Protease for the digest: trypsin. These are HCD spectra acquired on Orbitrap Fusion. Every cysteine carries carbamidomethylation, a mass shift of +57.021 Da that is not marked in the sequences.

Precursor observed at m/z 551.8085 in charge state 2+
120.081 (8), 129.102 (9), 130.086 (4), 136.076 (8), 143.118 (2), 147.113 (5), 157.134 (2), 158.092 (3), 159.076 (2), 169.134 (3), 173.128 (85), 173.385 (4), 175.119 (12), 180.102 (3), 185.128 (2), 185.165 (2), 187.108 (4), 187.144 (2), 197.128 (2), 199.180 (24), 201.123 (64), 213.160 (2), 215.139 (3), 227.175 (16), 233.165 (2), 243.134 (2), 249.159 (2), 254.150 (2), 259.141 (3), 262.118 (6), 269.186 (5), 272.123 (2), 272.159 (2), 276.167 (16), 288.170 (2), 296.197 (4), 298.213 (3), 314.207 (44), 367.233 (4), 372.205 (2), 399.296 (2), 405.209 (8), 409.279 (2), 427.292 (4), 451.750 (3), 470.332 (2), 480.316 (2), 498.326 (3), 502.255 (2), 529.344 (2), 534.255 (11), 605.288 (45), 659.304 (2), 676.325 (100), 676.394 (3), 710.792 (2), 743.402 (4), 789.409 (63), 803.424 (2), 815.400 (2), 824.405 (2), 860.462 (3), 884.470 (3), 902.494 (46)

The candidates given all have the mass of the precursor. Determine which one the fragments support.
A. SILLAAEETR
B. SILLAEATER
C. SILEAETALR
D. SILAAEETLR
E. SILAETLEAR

Answer: A
Matched b and y ions stand at 13 for A, 11 for B, 7 for C, 7 for D and 6 for E.

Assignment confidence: 0.99
Ions assigned:
676.325 y6
173.128 a2
201.123 b2
789.409 y7
902.494 y8
605.288 y5
314.207 b3
199.180 int IL-CO
227.175 int IL
276.167 y2
175.119 y1
534.255 y4
405.209 y3
427.292 b4
296.197 b3-H2O
158.092 y1-NH3
298.213 int LLA
451.750 y8++
498.326 b5
259.141 y2-NH3
399.296 a4
185.128 int LA
157.134 int LA-CO
480.316 b5-H2O
470.332 a5
272.123 int AAE
409.279 b4-H2O
659.304 y6-NH3